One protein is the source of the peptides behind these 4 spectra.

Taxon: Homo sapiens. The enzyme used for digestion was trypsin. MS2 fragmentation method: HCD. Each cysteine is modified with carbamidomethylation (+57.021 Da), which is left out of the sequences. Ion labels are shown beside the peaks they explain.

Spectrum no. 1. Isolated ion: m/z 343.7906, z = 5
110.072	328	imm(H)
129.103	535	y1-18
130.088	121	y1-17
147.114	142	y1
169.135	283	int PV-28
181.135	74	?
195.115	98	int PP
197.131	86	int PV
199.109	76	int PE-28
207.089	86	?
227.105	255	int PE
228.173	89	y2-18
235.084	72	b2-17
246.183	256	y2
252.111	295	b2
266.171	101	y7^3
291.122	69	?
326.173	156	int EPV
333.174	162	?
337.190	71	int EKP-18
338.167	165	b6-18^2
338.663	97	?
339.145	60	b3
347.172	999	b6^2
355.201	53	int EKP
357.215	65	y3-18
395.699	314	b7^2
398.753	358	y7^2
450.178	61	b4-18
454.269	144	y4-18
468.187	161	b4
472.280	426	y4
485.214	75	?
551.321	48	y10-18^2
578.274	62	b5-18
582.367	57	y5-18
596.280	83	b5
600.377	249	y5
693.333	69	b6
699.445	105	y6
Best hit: HNSEKPPEPVKPEVK
Confidence: secure, 99%

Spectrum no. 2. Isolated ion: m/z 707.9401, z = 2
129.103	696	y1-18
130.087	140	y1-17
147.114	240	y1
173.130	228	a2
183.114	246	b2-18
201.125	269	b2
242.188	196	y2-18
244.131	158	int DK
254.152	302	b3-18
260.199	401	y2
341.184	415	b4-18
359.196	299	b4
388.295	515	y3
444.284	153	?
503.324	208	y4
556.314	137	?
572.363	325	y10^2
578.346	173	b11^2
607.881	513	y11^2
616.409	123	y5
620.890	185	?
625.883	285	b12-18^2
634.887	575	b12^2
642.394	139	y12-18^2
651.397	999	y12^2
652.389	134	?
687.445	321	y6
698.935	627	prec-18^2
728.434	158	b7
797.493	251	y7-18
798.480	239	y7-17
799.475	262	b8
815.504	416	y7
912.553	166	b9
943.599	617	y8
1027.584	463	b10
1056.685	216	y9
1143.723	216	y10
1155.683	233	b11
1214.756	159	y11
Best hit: ISASLKQALDKLK
Confidence: secure, 99%

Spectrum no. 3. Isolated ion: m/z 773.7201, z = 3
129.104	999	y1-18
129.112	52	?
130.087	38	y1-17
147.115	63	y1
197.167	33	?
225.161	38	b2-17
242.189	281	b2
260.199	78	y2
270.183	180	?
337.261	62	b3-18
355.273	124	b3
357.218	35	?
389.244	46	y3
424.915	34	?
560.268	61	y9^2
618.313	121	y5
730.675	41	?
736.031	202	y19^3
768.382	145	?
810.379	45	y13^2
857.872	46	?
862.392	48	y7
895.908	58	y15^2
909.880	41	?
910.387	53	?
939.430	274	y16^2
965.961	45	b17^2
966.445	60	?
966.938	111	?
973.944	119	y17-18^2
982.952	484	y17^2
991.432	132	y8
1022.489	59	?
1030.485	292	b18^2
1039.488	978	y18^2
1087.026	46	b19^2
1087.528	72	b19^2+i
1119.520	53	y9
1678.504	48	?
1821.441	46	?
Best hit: LKLSSGNEENKKEEDNDEIK
Confidence: secure, 99%

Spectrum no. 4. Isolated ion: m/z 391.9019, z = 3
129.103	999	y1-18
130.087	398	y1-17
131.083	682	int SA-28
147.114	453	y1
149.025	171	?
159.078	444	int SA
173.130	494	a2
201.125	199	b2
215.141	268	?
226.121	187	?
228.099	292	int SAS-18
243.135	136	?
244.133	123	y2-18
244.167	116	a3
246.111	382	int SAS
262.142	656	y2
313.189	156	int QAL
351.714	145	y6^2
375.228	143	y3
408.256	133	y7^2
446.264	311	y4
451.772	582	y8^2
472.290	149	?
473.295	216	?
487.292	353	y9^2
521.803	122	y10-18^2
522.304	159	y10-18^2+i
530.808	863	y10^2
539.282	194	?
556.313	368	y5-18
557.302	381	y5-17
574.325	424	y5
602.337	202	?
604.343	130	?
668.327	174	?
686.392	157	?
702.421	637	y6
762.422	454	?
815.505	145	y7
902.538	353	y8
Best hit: ISASLKQALDK
Confidence: secure, 99%

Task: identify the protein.
Cysteine and histidine-rich domain-containing protein 1 (CHORDC1, Q9UHD1).

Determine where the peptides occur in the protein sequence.
HNSEKPPEPVKPEVK (64-78), ISASLKQALDK (122-132), ISASLKQALDKLK (122-134), LKLSSGNEENKKEEDNDEIK (133-152).

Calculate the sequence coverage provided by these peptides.
46 of 332 residues, which is 14%.